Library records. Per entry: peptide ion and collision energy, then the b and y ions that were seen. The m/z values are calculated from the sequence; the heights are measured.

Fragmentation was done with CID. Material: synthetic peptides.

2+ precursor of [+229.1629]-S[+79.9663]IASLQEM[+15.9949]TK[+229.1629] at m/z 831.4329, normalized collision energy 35
376.276 999 y1
397.169 400 b1
477.323 257 y2
510.253 86 b2
581.290 742 b3
624.359 457 y3
633.352 143 y9++
668.322 228 b4
753.401 999 y4
881.460 770 y5
909.464 342 b6
994.544 485 y6
1038.507 342 b7
1081.576 885 y7
1152.613 856 y8
1185.542 143 b8
1265.697 542 y9
1286.590 57 b9

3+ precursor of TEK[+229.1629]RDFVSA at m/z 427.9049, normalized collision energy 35
177.087 190 y2
372.732 10 b4++
503.780 50 b6++
526.309 40 y7++
538.251 20 y5
553.314 999 b7++
588.355 40 b3
596.830 509 b8++

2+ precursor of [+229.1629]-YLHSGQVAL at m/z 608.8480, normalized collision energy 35
365.708 10 b4++
458.248 260 b6++
506.318 20 b2
507.782 500 b7++
543.301 999 b8++
574.320 20 y6
643.377 80 b3
711.378 10 y7
730.409 20 b4
787.430 20 b5
915.489 20 b6

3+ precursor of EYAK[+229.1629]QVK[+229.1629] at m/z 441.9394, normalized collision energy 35
238.176 33 y2++
293.113 166 b2
302.205 83 y3++
361.208 117 b4++
364.150 533 b3
376.276 999 y1
425.237 549 b5++
474.771 333 b6++
475.344 682 y2
480.834 133 y4++
516.352 133 y5++
603.403 166 y3
721.408 100 b4